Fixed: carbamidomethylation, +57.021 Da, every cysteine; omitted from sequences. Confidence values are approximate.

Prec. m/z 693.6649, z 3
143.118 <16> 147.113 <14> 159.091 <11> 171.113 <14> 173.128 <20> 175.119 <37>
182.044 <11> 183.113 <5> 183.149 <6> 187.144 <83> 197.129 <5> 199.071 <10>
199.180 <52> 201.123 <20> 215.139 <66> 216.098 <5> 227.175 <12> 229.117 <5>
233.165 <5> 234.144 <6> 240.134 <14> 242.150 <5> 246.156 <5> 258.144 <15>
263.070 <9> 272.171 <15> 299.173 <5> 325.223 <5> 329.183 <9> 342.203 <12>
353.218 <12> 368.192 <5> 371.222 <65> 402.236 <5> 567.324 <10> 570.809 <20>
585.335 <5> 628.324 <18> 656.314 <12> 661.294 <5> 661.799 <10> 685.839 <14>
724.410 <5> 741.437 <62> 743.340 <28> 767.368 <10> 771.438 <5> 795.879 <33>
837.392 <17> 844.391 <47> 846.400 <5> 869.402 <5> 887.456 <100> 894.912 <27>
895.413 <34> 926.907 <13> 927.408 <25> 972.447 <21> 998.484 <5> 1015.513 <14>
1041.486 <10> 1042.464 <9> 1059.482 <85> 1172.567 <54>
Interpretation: LIDM(ox)GYDDVANDPEALRR (confidence 99%)
Chemical formula: C87H139N25O32S
Backbone bonds with an ion: 9 of 17
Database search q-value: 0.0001
Precursor neutral mass: 2077.973 Da
Order taken from the database: V9-D12, P13-R17
Identified fragments: y_6++ at 371.222, y_6+ at 741.437, a_2+ at 199.180, y_1+ at 175.119, y_16-CH4SO++ M+1 at 895.413, y_14++ at 795.879, y_16-CH4SO++ at 894.912, y_16++ M+1 at 927.408, y_10++ at 570.809, y_11++ at 628.324, y_15-CH4SO++ at 837.392, y_12++ at 685.839, y_16++ at 926.907, b_2+ at 227.175, b_3+ at 342.203, y_13++ at 767.368, int PEALR at 567.324, y_6-NH3+ at 724.410, y_15++ at 869.402

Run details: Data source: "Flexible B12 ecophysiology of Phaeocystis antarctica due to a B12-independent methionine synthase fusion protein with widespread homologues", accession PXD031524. The sample material stems from Phaeocystis antarctica. The protease used was trypsin. The mass spectrometer was Q Exactive.